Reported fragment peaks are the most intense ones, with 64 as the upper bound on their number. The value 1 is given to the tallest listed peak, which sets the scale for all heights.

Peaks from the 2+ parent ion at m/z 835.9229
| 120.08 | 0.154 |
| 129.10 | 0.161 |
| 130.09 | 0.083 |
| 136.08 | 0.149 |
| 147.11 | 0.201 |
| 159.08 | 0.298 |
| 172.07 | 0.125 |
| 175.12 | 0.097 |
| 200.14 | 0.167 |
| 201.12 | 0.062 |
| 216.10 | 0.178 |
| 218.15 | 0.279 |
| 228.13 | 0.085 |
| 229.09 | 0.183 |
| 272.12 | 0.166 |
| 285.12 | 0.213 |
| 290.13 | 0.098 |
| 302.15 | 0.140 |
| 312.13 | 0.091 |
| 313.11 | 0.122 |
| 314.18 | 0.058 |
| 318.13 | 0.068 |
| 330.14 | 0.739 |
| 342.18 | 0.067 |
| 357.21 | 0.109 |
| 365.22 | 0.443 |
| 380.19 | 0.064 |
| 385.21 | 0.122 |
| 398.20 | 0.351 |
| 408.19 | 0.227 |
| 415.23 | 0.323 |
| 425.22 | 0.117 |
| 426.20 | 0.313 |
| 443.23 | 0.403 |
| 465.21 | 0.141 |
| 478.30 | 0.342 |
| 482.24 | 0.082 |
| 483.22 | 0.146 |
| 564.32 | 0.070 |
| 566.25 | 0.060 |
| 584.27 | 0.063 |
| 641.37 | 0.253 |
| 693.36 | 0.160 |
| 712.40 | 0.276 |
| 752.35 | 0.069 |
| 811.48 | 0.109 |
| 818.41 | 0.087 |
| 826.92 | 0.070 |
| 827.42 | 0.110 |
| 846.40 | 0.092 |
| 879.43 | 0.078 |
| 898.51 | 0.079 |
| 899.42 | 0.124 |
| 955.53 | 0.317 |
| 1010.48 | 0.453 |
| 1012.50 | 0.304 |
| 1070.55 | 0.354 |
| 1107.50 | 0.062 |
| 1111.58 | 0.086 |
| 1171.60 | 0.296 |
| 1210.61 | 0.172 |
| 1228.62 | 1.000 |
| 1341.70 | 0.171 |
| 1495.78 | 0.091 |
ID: TGGNLGTDGSVAYLFAK [99%]
Molecular formula: C74H115N19O25
Theoretical neutral mass: 1669.8312 Da
Error: +0.1 ppm
Protein match: Probable transcriptional regulatory protein plu2109 (plu2109, Q7N550)
Protein positions: 120-136
Organism: Photorhabdus laumondii
Measured neutral mass: 1669.831 Da
Explained peaks: y1 = 147.11 | y2 = 218.15 | y3 = 365.22 | y4 = 478.30 | y5 = 641.37 | y6 = 712.40 | y7 = 811.48 | y8 = 898.51 | y9 = 955.53 | y10 = 1070.55 | y11 = 1171.60 | y12 = 1228.62 | y13 = 1341.70 | b2 = 159.08 | b3 = 216.10 | b4 = 330.14 | b5 = 443.23 | y1-18 = 129.10 | y1-17 = 130.09 | y2-18 = 200.14 | y2-17 = 201.12 | y12-18 = 1210.61 | b4-18 = 312.13 | b4-17 = 313.11 | b5-18 = 425.22 | b5-17 = 426.20 | b6-18 = 482.24 | b6-17 = 483.22 | b7-17 = 584.27 | a4 = 302.15 | a5 = 415.23 | prec-18^2 = 826.92 | prec-17^2 = 827.42 | GN internal = 172.07 | NL internal = 228.13 | GGN internal = 229.09 | GGNL internal = 342.18 | F immonium = 120.08 | Y immonium = 136.08

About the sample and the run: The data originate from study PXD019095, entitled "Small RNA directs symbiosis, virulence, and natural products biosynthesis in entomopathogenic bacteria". The sample originates from Photorhabdus laumondii. Protease used: trypsin. Mass spectrometer: Q Exactive.